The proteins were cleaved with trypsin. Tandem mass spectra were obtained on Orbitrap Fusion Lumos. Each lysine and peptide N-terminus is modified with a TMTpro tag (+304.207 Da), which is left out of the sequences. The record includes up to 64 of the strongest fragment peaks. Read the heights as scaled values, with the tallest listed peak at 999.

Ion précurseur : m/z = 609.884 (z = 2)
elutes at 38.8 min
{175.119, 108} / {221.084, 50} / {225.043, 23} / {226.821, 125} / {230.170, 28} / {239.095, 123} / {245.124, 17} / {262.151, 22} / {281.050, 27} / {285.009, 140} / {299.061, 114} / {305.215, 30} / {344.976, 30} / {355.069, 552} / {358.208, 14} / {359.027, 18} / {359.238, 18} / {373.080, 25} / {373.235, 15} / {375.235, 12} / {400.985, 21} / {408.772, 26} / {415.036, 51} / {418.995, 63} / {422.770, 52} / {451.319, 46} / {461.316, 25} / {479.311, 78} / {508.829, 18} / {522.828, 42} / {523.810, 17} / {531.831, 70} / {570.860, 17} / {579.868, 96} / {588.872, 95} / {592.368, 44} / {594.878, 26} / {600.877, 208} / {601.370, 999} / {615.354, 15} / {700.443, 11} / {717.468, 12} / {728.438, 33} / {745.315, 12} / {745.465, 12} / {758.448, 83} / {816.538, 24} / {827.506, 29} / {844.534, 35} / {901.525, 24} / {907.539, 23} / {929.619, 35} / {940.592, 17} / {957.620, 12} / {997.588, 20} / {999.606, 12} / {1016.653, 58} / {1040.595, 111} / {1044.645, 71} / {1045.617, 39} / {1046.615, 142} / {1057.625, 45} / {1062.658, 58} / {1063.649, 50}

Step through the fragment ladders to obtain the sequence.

For the precursor at m/z 609.884 in charge state 2+, the neutral mass is 1217.753 Da.

Series: y; read from: C-terminus; start: water plus a proton (19.018):
y1 175.119: +156.101 = R
y2 262.151: +87.032 = S
y3 375.235: +113.084 = L/I
y? 758.448: +383.213 = a gap, left open
Gap between the last y ion and the whole peptide (MH+): 460.31 = R with the terminal +304.21

b ladder (N-terminus first), start = proton (1.007):
b1 461.316: +460.309 = R with the terminal +304.21
b? 745.465: +284.149 = a gap that may be Q + R (this step gives no order)
b? 844.534: +99.069 = V
b? 957.620: +113.086 = L/I
b? 1044.645: +87.025 = S
Step from the final b ion to the whole peptide (MH+ - H2O): 156.11 = R

So far the sequence reads R[284.149 Da]VLSR, with masses in place of the unread parts. Each L may be isoleucine.

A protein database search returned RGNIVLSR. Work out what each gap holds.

Gap 284.149 -> GNI (284.148)
Peptide mass: 1217.753 Da (calculated).

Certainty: confident, 99%
Assignments:
y_1	175.119
y_2	262.151
y_3	375.235
y_7	758.448
b_1	461.316
b_4	745.465
b_4^2	373.235
b_5	844.534
b_5^2	422.770
b_6	957.620
b_6^2	479.311
b_7	1044.645
b_7^2	522.828
y_2-17	245.124
y_3-17	358.208
b_3-17	615.354
b_4-17	728.438
b_5-17	827.506
b_6-17	940.592
a_4	717.468
a_5	816.538
a_6	929.619
a_7	1016.653
prec-18^2	600.877
prec-17^2	601.370
whole tag	305.215